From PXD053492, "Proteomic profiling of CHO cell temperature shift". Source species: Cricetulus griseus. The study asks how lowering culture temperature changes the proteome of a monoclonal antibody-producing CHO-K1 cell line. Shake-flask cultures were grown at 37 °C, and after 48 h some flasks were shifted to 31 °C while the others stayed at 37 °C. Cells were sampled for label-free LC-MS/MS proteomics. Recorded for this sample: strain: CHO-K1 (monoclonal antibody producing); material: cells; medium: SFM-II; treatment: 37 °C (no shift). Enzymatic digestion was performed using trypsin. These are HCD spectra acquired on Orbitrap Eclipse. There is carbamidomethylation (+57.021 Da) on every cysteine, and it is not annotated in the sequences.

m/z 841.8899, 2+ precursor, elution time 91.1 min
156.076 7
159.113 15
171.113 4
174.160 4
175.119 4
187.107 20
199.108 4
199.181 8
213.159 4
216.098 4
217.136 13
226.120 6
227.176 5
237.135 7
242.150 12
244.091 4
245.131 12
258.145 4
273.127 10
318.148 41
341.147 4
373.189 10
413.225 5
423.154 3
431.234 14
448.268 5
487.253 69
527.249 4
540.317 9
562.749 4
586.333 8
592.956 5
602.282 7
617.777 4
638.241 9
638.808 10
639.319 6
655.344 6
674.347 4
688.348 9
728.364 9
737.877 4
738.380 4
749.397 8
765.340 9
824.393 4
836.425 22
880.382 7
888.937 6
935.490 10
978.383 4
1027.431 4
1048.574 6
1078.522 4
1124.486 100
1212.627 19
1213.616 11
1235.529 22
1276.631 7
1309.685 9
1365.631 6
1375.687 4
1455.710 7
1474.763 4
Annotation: 487.253 (y_4), 602.282 (y_5), 765.340 (y_6), 880.382 (y_7), 1027.431 (y_8), 1124.486 (y_9), 562.749 (y_9 2+), 1365.631 (y_11), 187.107 (b_2), 318.148 (b_3), 431.234 (b_4), 258.145 (y_2-H2O), 1235.529 (y_10-NH3), 617.777 (y_10-H2O 2+), 413.225 (b_4-H2O), 639.319 (b_6-NH3), 159.113 (a_2), 216.098 (internal-NE-CO), 217.136 (internal-ML-CO), 226.120 (internal-QP), 242.150 (internal-LQ), 244.091 (internal-NE), 245.131 (internal-ML), 341.147 (internal-PNE), 373.189 (internal-MLQ), 638.241 (internal-PFDYD)
Putative peptide: SVMLQPFDYDPNEK
ID confidence: 0.99
Chemical formula: C75H111N17O25S
Share of listed intensity explained: 61%
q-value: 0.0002
Peptide ends: one end was not made by the enzyme